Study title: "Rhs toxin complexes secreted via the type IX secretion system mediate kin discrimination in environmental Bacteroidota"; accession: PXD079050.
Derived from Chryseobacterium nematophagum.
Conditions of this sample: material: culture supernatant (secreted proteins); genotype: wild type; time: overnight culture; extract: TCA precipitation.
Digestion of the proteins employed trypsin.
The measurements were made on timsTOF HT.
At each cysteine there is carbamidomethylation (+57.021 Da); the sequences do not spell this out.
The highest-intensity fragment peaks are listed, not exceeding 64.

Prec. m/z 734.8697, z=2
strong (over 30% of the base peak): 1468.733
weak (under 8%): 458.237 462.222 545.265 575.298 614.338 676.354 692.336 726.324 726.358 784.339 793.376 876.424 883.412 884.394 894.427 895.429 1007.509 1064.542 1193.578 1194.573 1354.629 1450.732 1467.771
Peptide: SRVDSFTTIGEEK (high)
Modified residues: none; Precursor error: +2.9 ppm; Share of listed intensity explained: 88%; Bond coverage: 8 of 12; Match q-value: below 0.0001
Fragment ions: {"462.222": "y4", "575.298": "y5", "676.354": "y6", "458.237": "b4", "545.265": "b5", "692.336": "b6", "793.376": "b7", "894.427": "b8", "1007.509": "b9", "1064.542": "b10", "1193.578": "b11", "876.424": "b8-H2O", "726.358": "precursor-NH3 2+", "1468.733": "precursor", "895.429": "b8 M+1"}